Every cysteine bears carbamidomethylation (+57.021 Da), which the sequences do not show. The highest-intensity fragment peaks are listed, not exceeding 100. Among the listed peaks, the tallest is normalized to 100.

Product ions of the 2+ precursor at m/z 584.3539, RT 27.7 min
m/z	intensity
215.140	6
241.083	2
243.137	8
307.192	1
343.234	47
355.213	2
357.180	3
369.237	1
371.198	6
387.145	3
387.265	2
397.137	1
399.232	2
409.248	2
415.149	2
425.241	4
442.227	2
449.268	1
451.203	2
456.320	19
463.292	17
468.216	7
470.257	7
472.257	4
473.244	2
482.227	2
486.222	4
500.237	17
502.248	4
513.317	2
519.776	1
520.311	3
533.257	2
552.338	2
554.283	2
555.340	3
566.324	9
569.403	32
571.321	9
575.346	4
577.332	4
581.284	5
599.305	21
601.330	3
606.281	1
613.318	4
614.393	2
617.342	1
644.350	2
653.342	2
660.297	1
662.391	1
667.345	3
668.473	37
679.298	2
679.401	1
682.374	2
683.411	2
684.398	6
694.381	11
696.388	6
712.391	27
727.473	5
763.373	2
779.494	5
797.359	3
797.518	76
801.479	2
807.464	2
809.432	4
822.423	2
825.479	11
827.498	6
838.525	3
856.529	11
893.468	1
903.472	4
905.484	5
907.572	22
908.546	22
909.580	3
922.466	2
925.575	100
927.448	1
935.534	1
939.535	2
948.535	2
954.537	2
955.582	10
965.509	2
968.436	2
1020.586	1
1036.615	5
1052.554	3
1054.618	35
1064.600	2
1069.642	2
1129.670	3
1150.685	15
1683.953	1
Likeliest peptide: LEQEVLIPVK
Estimated confidence: secure, 99%
Runners-up: -
Mods: none
Monoisotopic mass: 1166.6911 Da
Precursor error: +1.9 ppm
Share of listed intensity explained: 70%
Backbone bonds with an ion: 7 of 9
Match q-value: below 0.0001
Precursor neutral mass: 1166.693 Da
Order not shown by the fragments: P8-K10
Annotation:
| m/z | ion |
|---|---|
| 215.140 | a2 |
| 243.137 | b2 |
| 343.234 | y3 |
| 357.180 | internal QEV |
| 371.198 | b3 |
| 456.320 | y4 |
| 463.292 | y8^2 |
| 482.227 | b4-18 |
| 486.222 | internal EQEV |
| 500.237 | b4 |
| 569.403 | y5 |
| 575.346 | p-18^2 |
| 599.305 | b5 |
| 668.473 | y6 |
| 684.398 | a6 |
| 694.381 | b6-18 |
| 712.391 | b6 |
| 797.518 | y7 |
| 807.464 | b7-18 |
| 825.479 | b7 |
| 907.572 | y8-18 |
| 908.546 | y8-17 |
| 925.575 | y8 |
| 1036.615 | y9-18 |
| 1054.618 | y9 |

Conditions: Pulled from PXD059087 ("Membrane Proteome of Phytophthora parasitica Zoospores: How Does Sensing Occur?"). Origin (species): Phytophthora nicotianae. The sample: material: zoospore flagella membrane fraction; time: zoospore stage; medium: V8 liquid medium, then 2% water agar for 7 days, zoospores released in water; extract: membrane-enriched (Mem-PER), SDS-PAGE gel band in-gel tryptic digest. The sample was digested using trypsin. MS/MS acquired on timsTOF Pro.